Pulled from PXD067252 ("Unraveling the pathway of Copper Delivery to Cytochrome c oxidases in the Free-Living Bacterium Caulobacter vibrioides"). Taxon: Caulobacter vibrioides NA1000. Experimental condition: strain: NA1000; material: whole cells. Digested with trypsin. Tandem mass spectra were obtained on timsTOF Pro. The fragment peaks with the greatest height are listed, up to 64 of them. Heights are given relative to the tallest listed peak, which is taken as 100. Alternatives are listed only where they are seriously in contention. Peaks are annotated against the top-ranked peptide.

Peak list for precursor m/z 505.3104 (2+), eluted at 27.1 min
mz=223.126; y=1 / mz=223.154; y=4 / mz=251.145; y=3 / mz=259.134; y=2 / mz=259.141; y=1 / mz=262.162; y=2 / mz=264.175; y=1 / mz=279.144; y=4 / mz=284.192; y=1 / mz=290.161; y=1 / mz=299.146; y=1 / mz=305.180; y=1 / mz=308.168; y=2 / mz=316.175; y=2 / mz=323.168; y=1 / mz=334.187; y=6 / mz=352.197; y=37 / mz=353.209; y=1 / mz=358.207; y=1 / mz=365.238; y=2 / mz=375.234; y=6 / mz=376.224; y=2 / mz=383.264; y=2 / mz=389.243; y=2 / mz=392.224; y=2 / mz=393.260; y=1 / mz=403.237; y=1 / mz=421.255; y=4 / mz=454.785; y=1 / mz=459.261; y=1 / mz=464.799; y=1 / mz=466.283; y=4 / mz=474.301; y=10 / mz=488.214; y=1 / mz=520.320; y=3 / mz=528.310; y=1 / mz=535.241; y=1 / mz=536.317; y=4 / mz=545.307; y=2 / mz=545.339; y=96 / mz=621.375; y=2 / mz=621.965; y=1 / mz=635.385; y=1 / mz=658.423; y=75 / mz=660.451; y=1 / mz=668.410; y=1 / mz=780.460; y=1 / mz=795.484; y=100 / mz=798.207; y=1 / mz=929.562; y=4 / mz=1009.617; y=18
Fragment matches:
375.234: y3 +VTR
474.301: y4 +V
545.339: y5 +A
658.423: y6 +I
795.484: y7 +H
454.785: y8++ +I
352.197: b3 +TIH
536.317: b5 +IA
635.385: b6 +V
259.141: y2-NH3
358.207: y3-NH3
528.310: y5-NH3
389.243: y7-H2O++
334.187: b3-H2O
1009.617: precursor
383.264: internal IAVV
421.255: internal HIAV
ID: TIHIAVVTR (high, 99%)
PTMs: none
Chemical formula: C45H80N14O12
Calculated monoisotopic mass: 1008.6080 Da
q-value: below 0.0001
Protein's organism: Caulobacter vibrioides
Measured neutral mass: 1008.606 Da
Stretches of unproven order: V7-R9